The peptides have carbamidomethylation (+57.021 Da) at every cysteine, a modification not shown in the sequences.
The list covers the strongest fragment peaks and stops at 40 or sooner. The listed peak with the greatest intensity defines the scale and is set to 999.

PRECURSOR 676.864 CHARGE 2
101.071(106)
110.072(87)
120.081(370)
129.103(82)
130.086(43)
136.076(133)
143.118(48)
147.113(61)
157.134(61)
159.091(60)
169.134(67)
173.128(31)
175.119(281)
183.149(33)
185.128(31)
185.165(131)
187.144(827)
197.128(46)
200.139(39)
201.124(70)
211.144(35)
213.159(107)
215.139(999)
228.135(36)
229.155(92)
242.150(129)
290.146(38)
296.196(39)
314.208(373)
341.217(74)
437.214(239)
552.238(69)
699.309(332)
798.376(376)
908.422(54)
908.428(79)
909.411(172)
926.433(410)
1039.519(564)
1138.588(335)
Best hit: TLVLQVFDFDR
Probability correct: 99%
Alternative assignments: none in contention
PTMs: none | Elemental formula: C63H97N15O18 | Theoretical neutral mass: 1351.7136 Da | Share of listed intensity explained: 86% | Cleavages seen: 9 of 10 | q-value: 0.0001 | Neutral mass: 1351.713 Da
Peaks accounted for:
- Imm-Q, 101.071
- Imm-F, 120.081
- y1, 175.119
- internal-LV-CO, 185.165
- a2, 187.144
- b2-H2O, 197.128
- internal-QV-CO, 200.139
- internal-LV, 213.159
- b2, 215.139
- internal-QV, 228.135
- internal-LQ, 242.150
- y2, 290.146
- b3-H2O, 296.196
- b3, 314.208
- internal-VLQ, 341.217
- y3, 437.214
- y4, 552.238
- y5, 699.309
- y6, 798.376
- y7-H2O, 908.428
- y7-NH3, 909.411
- y7, 926.433
- y8, 1039.519
- y9, 1138.588

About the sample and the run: The sample was obtained from Danio rerio. Recorded for this sample: material: larval heads. Digested with trypsin. Mass spectrometer used: Q Exactive. Where isotope peaks gave a fragment's charge, it was converted to its singly charged m/z.